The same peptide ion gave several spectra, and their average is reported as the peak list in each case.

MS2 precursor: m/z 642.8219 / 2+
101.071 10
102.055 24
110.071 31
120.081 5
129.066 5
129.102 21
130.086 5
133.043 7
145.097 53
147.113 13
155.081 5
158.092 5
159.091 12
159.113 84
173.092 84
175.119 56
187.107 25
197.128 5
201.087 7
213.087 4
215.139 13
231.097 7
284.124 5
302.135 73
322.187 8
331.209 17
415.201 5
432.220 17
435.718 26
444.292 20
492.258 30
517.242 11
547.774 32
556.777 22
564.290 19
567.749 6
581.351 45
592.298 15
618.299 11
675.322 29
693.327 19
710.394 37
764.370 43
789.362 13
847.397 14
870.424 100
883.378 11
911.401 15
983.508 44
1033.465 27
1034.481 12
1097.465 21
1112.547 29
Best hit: TAEIC(+57.02)EHLK(+27.99)R
Chance of being right: 99%
Modified residues: carbamidomethylation on C5 and formylation on K9
Elemental formula: C53H89N17O18S
Cleavages seen: 9 of 9
Protein's organism: Escherichia coli
Interpreted peaks: immonium E 102.055, immonium H 110.071, immonium C(cam) 133.043, a2 145.097, b2-18 155.081, y1-17 158.092, b2 173.092, y1 175.119, int. AE 201.087, b3-18 284.124, b3 302.135, y2 331.209, y6^2 435.718, y3 444.292, y7^2 492.258, y8-18^2 547.774, y8^2 556.777, y4 581.351, y9^2 592.298, y5 710.394, y6 870.424, y7 983.508, y8 1112.547

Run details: The biological source of the sample is Escherichia coli. Fragmentation was done with HCD.